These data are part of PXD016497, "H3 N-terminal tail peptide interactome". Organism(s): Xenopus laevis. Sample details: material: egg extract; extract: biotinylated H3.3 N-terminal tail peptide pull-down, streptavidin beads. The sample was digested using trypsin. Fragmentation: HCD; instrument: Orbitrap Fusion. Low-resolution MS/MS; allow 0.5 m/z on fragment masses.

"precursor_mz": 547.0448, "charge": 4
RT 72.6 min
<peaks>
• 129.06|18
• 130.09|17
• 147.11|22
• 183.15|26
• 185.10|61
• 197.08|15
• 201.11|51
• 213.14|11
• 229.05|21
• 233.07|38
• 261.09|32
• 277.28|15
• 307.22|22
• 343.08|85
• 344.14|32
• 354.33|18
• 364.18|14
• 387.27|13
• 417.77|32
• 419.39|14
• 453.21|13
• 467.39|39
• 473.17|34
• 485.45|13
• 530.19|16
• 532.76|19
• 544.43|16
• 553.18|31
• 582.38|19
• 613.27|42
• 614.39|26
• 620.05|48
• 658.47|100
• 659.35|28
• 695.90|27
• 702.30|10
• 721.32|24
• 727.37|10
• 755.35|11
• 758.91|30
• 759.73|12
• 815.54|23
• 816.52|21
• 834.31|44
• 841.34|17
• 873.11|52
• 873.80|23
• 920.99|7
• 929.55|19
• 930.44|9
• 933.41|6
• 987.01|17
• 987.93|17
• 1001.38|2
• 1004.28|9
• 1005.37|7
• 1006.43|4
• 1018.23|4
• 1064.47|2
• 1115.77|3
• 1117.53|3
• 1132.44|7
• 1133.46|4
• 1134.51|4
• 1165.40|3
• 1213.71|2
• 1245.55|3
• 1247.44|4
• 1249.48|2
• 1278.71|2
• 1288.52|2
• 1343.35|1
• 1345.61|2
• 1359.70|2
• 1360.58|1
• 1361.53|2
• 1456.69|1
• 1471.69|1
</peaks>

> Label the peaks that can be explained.
387.27 y_3 +LVR, 613.27 y_5 +PE, 307.22 y_5^2, 727.37 y_6 +N, 364.18 y_6^2, 841.34 y_8 +GG, 485.45 y_9^2 +K, 1213.71 y_11 +ED, 758.91 y_13^2 +FR, 815.54 y_14^2 +L, 873.11 y_15^2 +D, 582.38 y_15^3, 929.55 y_16^2 +L, 620.05 y_16^3, 987.01 y_17^2 +D, 658.47 y_17^3, 213.14 b_2 +VL, 185.10 a_2

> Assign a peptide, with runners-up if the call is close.
#1 VLDLDLFREDKGGNPELVR (confidence 99%)

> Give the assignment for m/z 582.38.
Assignment for m/z 582.38: y_15^3, i.e. the last 15 residues (DLFREDKGGNPELVR), charge 3+.

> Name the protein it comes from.
Serine--tRNA ligase, cytoplasmic (sars1.S, A0A1L8H748), residues 2 to 20.

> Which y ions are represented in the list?
y3, y5, y6, y8, y9, y11, y13, y14, y15, y16 and y17.